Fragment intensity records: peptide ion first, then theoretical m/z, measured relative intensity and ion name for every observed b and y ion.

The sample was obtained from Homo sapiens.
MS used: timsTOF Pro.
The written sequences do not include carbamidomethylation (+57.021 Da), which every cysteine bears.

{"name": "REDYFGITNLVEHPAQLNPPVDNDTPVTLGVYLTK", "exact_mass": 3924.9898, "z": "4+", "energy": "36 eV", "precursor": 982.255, "mz": [524.308, 545.829, 596.353, 680.398, 871.928, 894.529, 914.988, 1049.521, 1090.651, 1191.698, 1196.108], "intensity": [48, 100, 100, 84, 51, 44, 97, 86, 34, 48, 79], "annotation": ["y4", "y10^2+", "y11^2+", "y6", "b15^2+", "y8", "y17^2+", "b18^2+", "y10", "y11", "b21^2+"]}

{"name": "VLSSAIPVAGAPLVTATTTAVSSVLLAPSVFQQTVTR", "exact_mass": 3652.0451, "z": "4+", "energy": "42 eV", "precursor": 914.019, "mz": [276.167, 375.235, 458.261, 476.283, 571.345, 581.814, 604.341, 617.333, 668.398, 673.875, 730.417, 732.400, 767.466, 838.503, 879.468, 895.525, 966.562, 978.537, 1065.569, 1162.621, 1233.659, 1275.767, 1346.743, 1645.927], "intensity": [58, 60, 92, 73, 90, 89, 86, 62, 58, 54, 35, 47, 38, 59, 32, 44, 46, 34, 33, 100, 46, 37, 35, 50], "annotation": ["y2", "y3", "b5", "y4", "b6", "y10^2+", "y5", "y11^2+", "b7", "y12^2+", "y13^2+", "y6", "b8", "b9", "y7", "b10", "b11", "y8", "y9", "y10", "y11", "b14", "y12", "y15"]}

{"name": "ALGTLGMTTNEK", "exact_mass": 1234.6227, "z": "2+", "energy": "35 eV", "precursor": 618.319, "mz": [343.198, 390.198, 491.246, 513.303, 592.294, 723.334, 745.391, 780.356, 893.440, 960.482, 994.487, 1051.509], "intensity": [36, 26, 54, 27, 65, 46, 29, 28, 100, 21, 34, 38], "annotation": ["b4", "y3", "y4", "b6", "y5", "y6", "b8", "y7", "y8", "b10", "y9", "y10"]}

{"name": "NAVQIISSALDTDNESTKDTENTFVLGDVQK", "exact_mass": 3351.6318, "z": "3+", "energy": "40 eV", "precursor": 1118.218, "mz": [413.214, 489.267, 526.298, 546.288, 639.382, 659.372, 726.414, 797.410, 944.468, 1178.543, 1235.085, 1270.604, 1357.636], "intensity": [71, 85, 64, 43, 24, 27, 61, 45, 100, 41, 52, 22, 39], "annotation": ["b4", "y4", "b5", "y5", "b6", "y6", "b7", "y14^2+", "b18^2+", "y21^2+", "y22^2+", "y23^2+", "y25^2+"]}

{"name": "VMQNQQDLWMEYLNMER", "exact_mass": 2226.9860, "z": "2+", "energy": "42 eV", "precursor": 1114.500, "mz": [304.162, 473.218, 549.245, 601.276, 662.329, 729.335, 825.392, 954.435, 957.446, 1085.475, 1271.555], "intensity": [72, 100, 41, 77, 71, 68, 34, 49, 26, 55, 24], "annotation": ["y2", "b4", "y4", "b5", "y5", "b6", "y6", "y7", "b8", "y8", "y9"]}

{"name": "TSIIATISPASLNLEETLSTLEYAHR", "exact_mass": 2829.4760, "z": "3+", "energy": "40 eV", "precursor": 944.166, "mz": [302.171, 312.178, 383.215, 415.255, 486.292, 546.278, 587.340, 675.321, 700.424, 787.456, 788.405, 838.418, 889.453, 938.476, 955.546, 973.995, 976.485, 1022.521, 1066.037, 1089.569, 1122.579, 1173.103, 1190.616, 1208.621, 1265.163, 1448.702], "intensity": [41, 22, 33, 49, 19, 36, 51, 32, 45, 20, 15, 25, 23, 33, 21, 42, 20, 100, 45, 8, 39, 29, 40, 24, 16, 18], "annotation": ["b3", "y2", "y3", "b4", "b5", "y4", "b6", "y5", "b7", "b8", "y6", "y14^2+", "y7", "y16^2+", "b10", "y17^2+", "y8", "y18^2+", "y19^2+", "y9", "y20^2+", "y21^2+", "y10", "y22^2+", "y23^2+", "y12"]}

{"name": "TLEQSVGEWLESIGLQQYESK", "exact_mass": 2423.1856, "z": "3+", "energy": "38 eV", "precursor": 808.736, "mz": [344.182, 363.187, 472.240, 476.740, 526.251, 533.282, 559.272, 654.309, 658.341, 715.362, 782.368, 844.405, 895.452, 952.473, 1030.484, 1065.557, 1152.589, 1272.611, 1281.632], "intensity": [85, 49, 30, 69, 44, 100, 90, 66, 79, 53, 50, 42, 54, 58, 32, 88, 39, 91, 77], "annotation": ["b3", "y3", "b4", "y8^2+", "y4", "y9^2+", "b5", "y5", "b6", "b7", "y6", "b8", "y7", "y8", "b9", "y9", "y10", "b11", "y11"]}

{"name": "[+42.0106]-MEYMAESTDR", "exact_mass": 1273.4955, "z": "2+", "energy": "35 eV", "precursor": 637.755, "mz": [303.101, 391.194, 466.164, 478.226, 597.205, 607.268, 668.242, 678.305, 809.346, 972.409, 1101.452], "intensity": [64, 70, 32, 100, 7, 69, 44, 75, 56, 47, 29], "annotation": ["b2", "y3", "b3", "y4", "b4", "y5", "b5", "y6", "y7", "y8", "y9"]}

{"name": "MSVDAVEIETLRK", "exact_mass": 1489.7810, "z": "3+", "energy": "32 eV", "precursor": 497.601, "mz": [416.298, 517.346, 646.388, 759.472, 888.515, 987.583, 1058.620, 1173.647], "intensity": [61, 75, 93, 65, 46, 100, 54, 18], "annotation": ["y3", "y4", "y5", "y6", "y7", "y8", "y9", "y10"]}

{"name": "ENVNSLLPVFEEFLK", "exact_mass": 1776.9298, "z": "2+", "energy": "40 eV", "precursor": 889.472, "mz": [244.093, 343.161, 457.204, 536.308, 544.236, 657.320, 665.350, 770.404, 812.419, 911.487, 1008.540, 1121.624, 1234.708, 1321.740, 1435.783], "intensity": [22, 63, 49, 27, 100, 29, 28, 62, 46, 11, 45, 31, 29, 34, 41], "annotation": ["b2", "b3", "b4", "y4", "b5", "b6", "y5", "b7", "y6", "y7", "y8", "y9", "y10", "y11", "y12"]}

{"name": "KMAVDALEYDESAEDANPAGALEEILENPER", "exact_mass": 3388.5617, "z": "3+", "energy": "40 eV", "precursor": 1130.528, "mz": [304.162, 401.214, 515.257, 644.300, 676.806, 729.396, 757.384, 769.396, 826.418, 834.359, 858.439, 870.468, 926.899, 999.511, 1010.944, 1063.006, 1074.973, 1127.527, 1128.553, 1131.515, 1185.041, 1241.637, 1260.558, 1265.572, 1266.572, 1312.674, 1317.100, 1373.642, 1537.786], "intensity": [56, 100, 44, 48, 61, 62, 26, 58, 72, 64, 63, 6, 62, 44, 58, 37, 37, 23, 13, 59, 51, 56, 53, 32, 32, 43, 52, 75, 21], "annotation": ["y2", "y3", "y4", "y5", "b12^2+", "b7", "y6", "y14^2+", "y15^2+", "b15^2+", "b8", "y7", "b17^2+", "y8", "b19^2+", "y20^2+", "b21^2+", "y21^2+", "y9", "b22^2+", "y22^2+", "y10", "b24^2+", "b11", "y23^2+", "y11", "b25^2+", "b26^2+", "y14"]}

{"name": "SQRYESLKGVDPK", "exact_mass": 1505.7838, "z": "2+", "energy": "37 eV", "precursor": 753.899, "mz": [359.193, 751.337, 864.421, 972.536, 1049.537, 1263.633], "intensity": [71, 73, 76, 48, 85, 100], "annotation": ["y3", "b6", "b7", "y9", "b9", "b11"]}

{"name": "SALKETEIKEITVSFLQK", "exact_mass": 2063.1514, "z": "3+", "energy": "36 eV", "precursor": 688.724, "mz": [275.171, 315.676, 388.255, 400.255, 672.374, 721.424, 759.388, 822.472, 832.959, 872.472, 935.556, 1000.567, 1064.599], "intensity": [89, 7, 66, 60, 100, 46, 61, 64, 7, 65, 45, 7, 71], "annotation": ["y2", "b6^2+", "y3", "b4", "b12^2+", "y6", "b7", "y7", "y14^2+", "b8", "y8", "b9", "y9"]}

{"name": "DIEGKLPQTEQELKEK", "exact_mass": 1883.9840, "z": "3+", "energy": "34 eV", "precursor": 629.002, "mz": [358.161, 615.322, 646.377, 656.361, 764.422, 828.944, 881.473, 903.478, 982.520, 1004.526, 1132.584], "intensity": [98, 95, 57, 78, 99, 88, 28, 89, 66, 100, 28], "annotation": ["b3", "y10^2+", "y5", "b6", "y13^2+", "y14^2+", "b8", "y7", "b9", "y8", "y9"]}